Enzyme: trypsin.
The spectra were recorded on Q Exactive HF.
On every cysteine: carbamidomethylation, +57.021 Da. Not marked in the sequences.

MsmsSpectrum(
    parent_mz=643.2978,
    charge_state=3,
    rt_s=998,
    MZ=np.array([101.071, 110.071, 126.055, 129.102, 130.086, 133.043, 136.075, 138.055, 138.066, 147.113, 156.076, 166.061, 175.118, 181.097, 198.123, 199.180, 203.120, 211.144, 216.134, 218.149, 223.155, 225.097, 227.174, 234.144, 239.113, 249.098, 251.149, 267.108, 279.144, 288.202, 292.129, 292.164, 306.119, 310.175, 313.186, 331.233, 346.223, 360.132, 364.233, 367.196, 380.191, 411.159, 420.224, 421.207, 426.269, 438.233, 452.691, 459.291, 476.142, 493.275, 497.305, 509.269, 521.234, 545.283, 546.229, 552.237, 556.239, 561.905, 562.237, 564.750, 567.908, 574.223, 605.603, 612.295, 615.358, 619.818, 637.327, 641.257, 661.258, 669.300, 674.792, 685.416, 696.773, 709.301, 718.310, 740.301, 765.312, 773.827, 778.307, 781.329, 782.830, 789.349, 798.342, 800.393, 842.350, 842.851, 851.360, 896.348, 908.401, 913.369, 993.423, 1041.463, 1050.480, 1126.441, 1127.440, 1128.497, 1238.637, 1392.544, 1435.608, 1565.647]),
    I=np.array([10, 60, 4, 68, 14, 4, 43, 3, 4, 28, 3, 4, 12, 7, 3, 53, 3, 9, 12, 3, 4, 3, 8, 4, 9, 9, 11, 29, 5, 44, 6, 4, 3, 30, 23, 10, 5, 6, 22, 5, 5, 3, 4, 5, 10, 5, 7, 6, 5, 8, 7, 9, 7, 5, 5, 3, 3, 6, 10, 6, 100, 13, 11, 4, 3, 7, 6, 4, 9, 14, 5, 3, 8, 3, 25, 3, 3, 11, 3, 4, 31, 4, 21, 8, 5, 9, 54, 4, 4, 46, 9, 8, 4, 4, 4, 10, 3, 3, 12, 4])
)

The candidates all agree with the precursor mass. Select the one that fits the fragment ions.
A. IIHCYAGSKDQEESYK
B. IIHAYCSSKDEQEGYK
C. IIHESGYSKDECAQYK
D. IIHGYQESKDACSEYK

C, which is IIHESGYSKDECAQYK. b and y ions matched to peaks: 6 for A, 7 for B, 21 for C and 7 for D.

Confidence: 0.99
Peak labels: 567.91 (y14^3), 129.10 (y1-H2O), 110.07 (H immonium), 851.36 (y14^2), 199.18 (a2), 913.37 (y7), 136.08 (Y immonium), 782.83 (y13^2), 310.18 (y2), 267.11 (int. HE), 147.11 (y1), 718.31 (y12^2), 364.23 (b3), 798.34 (y6), 130.09 (y1-NH3), 669.30 (y5), 216.13 (int. SK), 1435.61 (y12), 773.83 (y13-H2O^2), 605.60 (y15^3), 251.15 (int. IH), 101.07 (Q immonium), 1128.50 (y9), 509.27 (y4), 239.11 (int. HE-CO), 249.10 (int. HE-H2O), 842.85 (y14-NH3^2), 800.39 (b7), 227.17 (b2), 493.28 (b4), 1041.46 (y8), 521.23 (y8^2), 360.13 (int. CAQ), 292.13 (int. QY), 637.33 (b6), 564.75 (y9^2), 476.14 (int. DECA), 438.23 (y3), 674.79 (y11^2), 842.35 (y14-H2O^2), 380.19 (int. IHE), 421.21 (y3-NH3), 346.22 (b3-H2O), 292.16 (y2-H2O), 133.04 (C(cam) immonium), 223.16 (int. IH-CO), 896.35 (y7-NH3), 420.22 (y3-H2O), 198.12 (int. SK-H2O), 411.16 (int. HESG), 556.24 (y9-NH3^2), 709.30 (y12-H2O^2)